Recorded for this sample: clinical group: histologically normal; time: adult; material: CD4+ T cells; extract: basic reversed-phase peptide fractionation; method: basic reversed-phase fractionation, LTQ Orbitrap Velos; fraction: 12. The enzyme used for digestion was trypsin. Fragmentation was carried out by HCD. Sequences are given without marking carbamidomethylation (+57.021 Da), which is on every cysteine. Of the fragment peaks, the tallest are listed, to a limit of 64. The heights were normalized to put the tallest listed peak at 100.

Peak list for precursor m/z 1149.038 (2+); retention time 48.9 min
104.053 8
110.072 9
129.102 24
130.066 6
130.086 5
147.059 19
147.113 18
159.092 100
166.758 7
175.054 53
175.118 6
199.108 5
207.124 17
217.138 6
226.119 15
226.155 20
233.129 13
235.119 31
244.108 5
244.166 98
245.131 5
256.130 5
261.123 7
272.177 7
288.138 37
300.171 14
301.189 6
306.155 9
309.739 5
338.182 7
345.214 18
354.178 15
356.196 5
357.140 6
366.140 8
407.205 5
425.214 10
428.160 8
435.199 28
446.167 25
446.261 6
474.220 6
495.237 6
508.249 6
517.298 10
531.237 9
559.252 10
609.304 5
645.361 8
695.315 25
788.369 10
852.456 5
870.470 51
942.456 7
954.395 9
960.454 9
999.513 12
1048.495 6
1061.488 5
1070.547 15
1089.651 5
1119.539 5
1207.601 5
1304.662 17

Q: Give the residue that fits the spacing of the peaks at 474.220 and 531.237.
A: Peak-to-peak difference 57.017; matches glycine (G), residue mass 57.021.

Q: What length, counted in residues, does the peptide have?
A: 20 residues.

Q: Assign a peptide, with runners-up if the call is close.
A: [+43.0058]-MLWGSDPYPHAEPQQATTPK (secure)

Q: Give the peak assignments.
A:
  104.053 M immonium
  110.072 H immonium
  129.102 y1-H2O
  130.086 y1-NH3
  147.059 a1
  147.113 y1
  159.092 W immonium
  175.054 b1
  199.108 int(TP)
  207.124 int(PH-CO)
  226.119 int(PQ)
  226.155 y2-H2O
  233.129 int(PY-CO)
  235.119 int(PH)
  244.108 int(WG)
  244.166 y2
  261.123 int(PY)
  272.177 int(LW-CO)
  288.138 b2
  300.171 int(LW)
  306.155 int(PHA)
  345.214 y3
  354.178 int(PQQ)
  357.140 int(GSDP)
  425.214 int(PQQA)
  435.199 int(PHAE)
  446.167 int(WGSD)
  446.261 y4
  474.220 b3
  495.237 int(PYPH)
  517.298 y5
  531.237 b4
  645.361 y6
  695.315 int(PYPHAE)
  852.456 y8-H2O
  870.470 y8
  999.513 y9
  1070.547 y10
  1207.601 y11
  1304.662 y12